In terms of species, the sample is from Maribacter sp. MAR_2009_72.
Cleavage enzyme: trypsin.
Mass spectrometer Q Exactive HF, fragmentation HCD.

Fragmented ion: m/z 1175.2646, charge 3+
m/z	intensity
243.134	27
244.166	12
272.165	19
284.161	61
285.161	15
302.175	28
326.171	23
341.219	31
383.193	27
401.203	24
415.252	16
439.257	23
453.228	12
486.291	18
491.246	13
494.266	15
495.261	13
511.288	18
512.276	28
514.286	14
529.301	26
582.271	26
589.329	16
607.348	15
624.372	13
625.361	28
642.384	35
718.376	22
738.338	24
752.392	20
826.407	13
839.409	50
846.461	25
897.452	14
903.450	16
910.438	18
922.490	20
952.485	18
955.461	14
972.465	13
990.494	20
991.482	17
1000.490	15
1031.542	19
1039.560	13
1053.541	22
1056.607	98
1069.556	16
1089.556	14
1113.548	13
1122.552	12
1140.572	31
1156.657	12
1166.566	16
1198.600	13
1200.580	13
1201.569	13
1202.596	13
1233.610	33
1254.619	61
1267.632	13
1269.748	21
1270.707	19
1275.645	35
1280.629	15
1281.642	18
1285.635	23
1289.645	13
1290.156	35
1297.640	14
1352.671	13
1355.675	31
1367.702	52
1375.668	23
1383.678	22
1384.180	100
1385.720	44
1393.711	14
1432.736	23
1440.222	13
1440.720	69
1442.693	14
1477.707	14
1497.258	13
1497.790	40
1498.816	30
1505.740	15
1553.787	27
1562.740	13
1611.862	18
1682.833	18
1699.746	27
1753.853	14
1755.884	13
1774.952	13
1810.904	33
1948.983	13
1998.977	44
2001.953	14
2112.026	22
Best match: STLLNILGM[+15.9949]LDSSDSGEYILDN[+0.9840]VPIKNLNETK (confidence 0.70) / something unlisted (confidence 0.30)
Precursor neutral mass: 3522.772 Da
Ion assignments: 1056.607 (y9) | 284.161 (b3-H2O) | 1367.702 (y12-H2O) | 1385.720 (y12) | 642.384 (b6) | 341.219 (internal-LLN) | 1498.816 (y13) | 512.276 (b5-NH3) | 625.361 (b6-NH3) | 302.175 (b3) | 529.301 (b5) | 846.461 (y7) | 718.376 (y6) | 1270.707 (y11) | 511.288 (b5-H2O) | 415.252 (b4) | 1774.952 (y15) | 624.372 (b6-H2O) | 1039.560 (y9-NH3) | 491.246 (y4)